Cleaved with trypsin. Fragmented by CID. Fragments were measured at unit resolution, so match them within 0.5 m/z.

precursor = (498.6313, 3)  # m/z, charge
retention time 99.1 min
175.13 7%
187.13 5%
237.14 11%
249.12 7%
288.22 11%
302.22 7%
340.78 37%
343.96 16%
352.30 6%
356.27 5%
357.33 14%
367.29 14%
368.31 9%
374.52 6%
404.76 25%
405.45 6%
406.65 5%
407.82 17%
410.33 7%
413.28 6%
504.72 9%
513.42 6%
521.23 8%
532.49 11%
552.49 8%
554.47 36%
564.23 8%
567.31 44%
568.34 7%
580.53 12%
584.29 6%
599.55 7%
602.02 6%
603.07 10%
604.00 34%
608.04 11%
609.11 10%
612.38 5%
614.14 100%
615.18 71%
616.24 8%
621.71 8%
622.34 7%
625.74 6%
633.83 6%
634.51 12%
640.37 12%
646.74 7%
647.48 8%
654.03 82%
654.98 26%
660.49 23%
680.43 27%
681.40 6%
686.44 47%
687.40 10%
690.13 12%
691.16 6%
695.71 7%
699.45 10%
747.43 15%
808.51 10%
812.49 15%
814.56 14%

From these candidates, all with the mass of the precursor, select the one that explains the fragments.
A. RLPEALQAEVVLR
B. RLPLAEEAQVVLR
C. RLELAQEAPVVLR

A, namely RLPEALQAEVVLR.

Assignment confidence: confident, 99%
Peak assignments:
- y1, 175.13
- y2, 288.22
- b6++, 340.78
- y6++, 343.96
- b3, 367.29
- b7++, 404.76
- y7++, 407.82
- b9++, 504.72
- b10++, 554.47
- y10++, 564.23
- b5, 567.31
- b5 isotope, 568.34
- b11++, 604.00
- b12++ or y12-H2O++, 660.49
- b6, 680.43
- b6 isotope, 681.40
- y6, 686.44
- y6 isotope, 687.40
- b7, 808.51
- y7, 814.56